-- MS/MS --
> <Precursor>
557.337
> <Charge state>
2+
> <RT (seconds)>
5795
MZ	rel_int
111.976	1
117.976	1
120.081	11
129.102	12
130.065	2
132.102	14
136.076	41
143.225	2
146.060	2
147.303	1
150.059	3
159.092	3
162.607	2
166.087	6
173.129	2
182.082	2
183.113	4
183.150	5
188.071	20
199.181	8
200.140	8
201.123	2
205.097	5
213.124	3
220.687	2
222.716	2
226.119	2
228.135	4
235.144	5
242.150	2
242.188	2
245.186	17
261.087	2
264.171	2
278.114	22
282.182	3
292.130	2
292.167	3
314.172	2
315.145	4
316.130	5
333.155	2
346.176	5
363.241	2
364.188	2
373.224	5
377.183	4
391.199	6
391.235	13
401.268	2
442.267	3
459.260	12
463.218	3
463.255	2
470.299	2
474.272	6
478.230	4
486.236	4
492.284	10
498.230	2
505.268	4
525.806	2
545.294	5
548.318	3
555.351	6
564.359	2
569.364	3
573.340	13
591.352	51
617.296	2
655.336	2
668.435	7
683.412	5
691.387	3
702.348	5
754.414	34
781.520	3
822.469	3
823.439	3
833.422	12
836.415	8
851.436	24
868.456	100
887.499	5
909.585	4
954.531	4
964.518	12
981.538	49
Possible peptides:
1. IIKDVVLQW (confidence 0.90)
PTMs: none
Molecular formula: C54H88N12O13
Theoretical neutral mass: 1112.6594 Da
Share of listed intensity explained: 9%
Cleavages seen: 6 of 8
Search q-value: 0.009
Protein: Misshapen-like kinase 1 (MINK1, Q8N4C8)
Protein's organism: Homo sapiens
Order taken from the database: K3-D4
Assignments: 159.092 imm W, 199.181 a2, 205.097 y1, 315.145 y2-H2O, 316.130 y2-NH3, 333.155 y2, 470.299 b4, 492.284 y8-NH3++, 569.364 b5, 668.435 b6, 781.520 b7, 887.499 y7, 909.585 b8
Further peaks fit a co-eluting peptide: KYVTVYNLI/2 at m/z 556.82, with 132.102 y1, 245.186 y2, 292.167 b2, 391.235 b3, 591.352 b5, 754.414 b6, 868.456 b7, 981.538 b8

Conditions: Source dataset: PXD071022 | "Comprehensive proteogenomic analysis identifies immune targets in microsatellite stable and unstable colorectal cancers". Sample species: Homo sapiens. Sample conditions: material: primary tumor tissue (colon); clinical group: colorectal adenocarcinoma; extract: HLA class I peptides (W6/32 immunoprecipitation). No protease was used to prepare these peptides. MS/MS acquired on Orbitrap Ascend.